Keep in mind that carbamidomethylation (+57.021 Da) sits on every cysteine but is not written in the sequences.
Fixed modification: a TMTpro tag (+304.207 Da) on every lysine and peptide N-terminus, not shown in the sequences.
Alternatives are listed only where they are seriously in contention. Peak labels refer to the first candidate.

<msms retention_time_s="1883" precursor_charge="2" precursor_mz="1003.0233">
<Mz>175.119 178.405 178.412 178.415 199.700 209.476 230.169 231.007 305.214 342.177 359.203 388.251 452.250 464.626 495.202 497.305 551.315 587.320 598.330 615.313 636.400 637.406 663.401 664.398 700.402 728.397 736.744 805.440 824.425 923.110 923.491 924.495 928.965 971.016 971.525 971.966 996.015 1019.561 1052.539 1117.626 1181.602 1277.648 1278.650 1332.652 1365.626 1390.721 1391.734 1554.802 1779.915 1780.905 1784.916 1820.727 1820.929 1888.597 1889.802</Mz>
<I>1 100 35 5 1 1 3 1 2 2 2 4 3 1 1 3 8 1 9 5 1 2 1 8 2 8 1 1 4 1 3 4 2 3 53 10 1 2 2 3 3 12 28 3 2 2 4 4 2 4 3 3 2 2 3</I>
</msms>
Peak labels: 175.119 is y1, 359.203 is y3, 598.330 is y6, 824.425 is y8, 923.491 is y9, 1052.539 is y10, 1277.648 is y13, 1390.721 is y14, 452.250 is b1, 615.313 is b2, 728.397 is b3, 342.177 is y3-NH3, 551.315 is b2-CH4SO, 664.398 is b3-CH4SO, 1117.626 is b8-CH4SO, 587.320 is a2, 700.402 is a3, 305.214 is cleaved tag, 924.495 is y9 iso1
Proposed peptides:
- M[+15.9949]YLPGAEVPEPAAPSR | 0.99
PTMs: oxidation on M1 | Theoretical neutral mass: 2004.0311 Da | Explained intensity: 21% | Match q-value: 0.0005 | Protein: Transcription factor SOX-2 (SOX2, P48431) | Residues: 276-291 | Organism: Homo sapiens | Observed mass: 2004.032 Da | Residues the ladder does not order: P4-A6, P9-E10, P11-A13, P14-S15

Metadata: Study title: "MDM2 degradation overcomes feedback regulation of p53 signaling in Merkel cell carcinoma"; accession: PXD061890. The origin of the sample is Homo sapiens. Digest: trypsin. The measurements used Orbitrap Fusion Lumos as the mass spectrometer and HCD for fragmentation.